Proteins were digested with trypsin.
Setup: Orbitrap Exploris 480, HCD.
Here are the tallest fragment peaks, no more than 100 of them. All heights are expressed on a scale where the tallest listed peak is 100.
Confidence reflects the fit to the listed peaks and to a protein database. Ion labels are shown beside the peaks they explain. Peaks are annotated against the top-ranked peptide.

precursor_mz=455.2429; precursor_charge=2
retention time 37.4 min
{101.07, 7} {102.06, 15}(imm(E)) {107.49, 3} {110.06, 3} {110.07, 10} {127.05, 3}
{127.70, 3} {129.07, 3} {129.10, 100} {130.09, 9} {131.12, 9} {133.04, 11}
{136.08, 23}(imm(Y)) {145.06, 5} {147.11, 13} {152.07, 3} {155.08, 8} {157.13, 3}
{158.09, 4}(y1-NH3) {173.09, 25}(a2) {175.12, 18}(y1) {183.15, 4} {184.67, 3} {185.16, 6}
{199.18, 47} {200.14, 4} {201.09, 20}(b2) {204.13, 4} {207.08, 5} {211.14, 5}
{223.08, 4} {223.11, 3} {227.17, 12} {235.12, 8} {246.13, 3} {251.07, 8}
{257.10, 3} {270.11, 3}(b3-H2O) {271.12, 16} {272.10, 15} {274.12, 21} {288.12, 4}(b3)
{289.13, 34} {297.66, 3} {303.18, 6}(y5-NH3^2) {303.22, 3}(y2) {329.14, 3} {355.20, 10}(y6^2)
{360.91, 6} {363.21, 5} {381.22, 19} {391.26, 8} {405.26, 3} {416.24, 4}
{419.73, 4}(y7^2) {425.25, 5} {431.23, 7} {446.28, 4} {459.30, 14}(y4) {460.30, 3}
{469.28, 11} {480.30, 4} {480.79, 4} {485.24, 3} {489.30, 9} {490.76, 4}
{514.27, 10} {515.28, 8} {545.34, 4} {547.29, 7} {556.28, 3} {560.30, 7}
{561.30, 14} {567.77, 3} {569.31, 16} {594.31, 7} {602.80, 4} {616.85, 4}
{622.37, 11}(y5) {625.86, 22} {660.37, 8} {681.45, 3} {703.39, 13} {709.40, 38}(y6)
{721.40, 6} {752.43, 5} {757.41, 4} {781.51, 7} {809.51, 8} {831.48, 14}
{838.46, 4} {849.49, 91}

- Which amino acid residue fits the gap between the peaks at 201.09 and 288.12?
  They sit 87.03 apart, and that matches serine (S) (residue mass 87.03).

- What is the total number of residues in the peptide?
  The peptide has 8 residues.

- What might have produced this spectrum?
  {"AESYGVKR": "99%"}